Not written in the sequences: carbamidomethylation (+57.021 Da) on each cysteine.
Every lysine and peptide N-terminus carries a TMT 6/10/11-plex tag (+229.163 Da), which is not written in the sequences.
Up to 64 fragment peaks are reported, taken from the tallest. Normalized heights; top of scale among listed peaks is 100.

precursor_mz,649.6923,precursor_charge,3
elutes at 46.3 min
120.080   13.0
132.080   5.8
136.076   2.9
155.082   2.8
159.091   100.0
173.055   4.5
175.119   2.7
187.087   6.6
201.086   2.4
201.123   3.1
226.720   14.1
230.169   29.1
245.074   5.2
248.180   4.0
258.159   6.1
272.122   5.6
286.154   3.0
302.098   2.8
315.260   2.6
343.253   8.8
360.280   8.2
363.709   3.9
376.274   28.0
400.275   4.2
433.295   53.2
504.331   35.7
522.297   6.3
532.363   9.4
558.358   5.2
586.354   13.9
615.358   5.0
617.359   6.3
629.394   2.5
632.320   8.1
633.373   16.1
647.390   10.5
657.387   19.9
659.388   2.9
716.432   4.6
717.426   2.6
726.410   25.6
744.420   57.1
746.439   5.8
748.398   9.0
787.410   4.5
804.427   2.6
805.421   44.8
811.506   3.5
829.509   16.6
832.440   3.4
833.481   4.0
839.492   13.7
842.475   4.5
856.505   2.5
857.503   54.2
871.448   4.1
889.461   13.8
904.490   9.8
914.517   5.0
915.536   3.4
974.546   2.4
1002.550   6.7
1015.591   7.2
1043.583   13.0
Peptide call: LGWASLWVGDEAGK (confidence 99%)
Mods: only the fixed ones
Explained intensity: 79%
Cleavages seen: 13 of 13
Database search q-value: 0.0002
Order not shown by the fragments: none
Fragment assignments: [(159.091, "imm(W)"), (744.420, "b5"), (857.503, "b6"), (433.295, "y2"), (805.421, "y6"), (504.331, "y3"), (230.169, "intact tag"), (376.274, "y1"), (726.410, "b5-H2O"), (657.387, "b4"), (829.509, "a6"), (633.373, "y4"), (586.354, "b3"), (839.492, "b6-H2O"), (1043.583, "b7"), (904.490, "y7"), (748.398, "y5"), (343.253, "b1"), (1015.591, "a7"), (258.159, "int(WV-CO)"), (272.122, "int(VGD)"), (245.074, "int(DE)"), (558.358, "a3"), (615.358, "y4-H2O"), (716.432, "a5"), (787.410, "y6-H2O"), (173.055, "int(GD)"), (400.275, "b2"), (201.123, "int(SL)"), (286.154, "int(WV)"), (302.098, "int(GDE)"), (315.260, "a1"), (717.426, "a5 isotope"), (629.394, "a4"), (201.086, "int(EA)")]
Further peaks fit a co-eluting peptide: ECILSGLLSVDGVK (3+, m/z 650.04): y3 532.363, b3 632.320, y4 647.390, b5 832.440, y6 833.481, b6 889.461, b7 1002.550

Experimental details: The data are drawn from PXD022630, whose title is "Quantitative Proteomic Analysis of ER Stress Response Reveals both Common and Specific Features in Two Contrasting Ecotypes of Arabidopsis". Sample species: Arabidopsis thaliana. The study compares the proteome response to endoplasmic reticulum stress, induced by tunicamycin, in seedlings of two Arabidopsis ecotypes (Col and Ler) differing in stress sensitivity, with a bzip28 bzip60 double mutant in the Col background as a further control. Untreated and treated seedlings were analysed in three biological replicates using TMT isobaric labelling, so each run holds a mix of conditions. Recorded for this sample: material: whole seedlings. The digestion used trypsin. The instrument in this experiment was Q Exactive; ions were fragmented by HCD.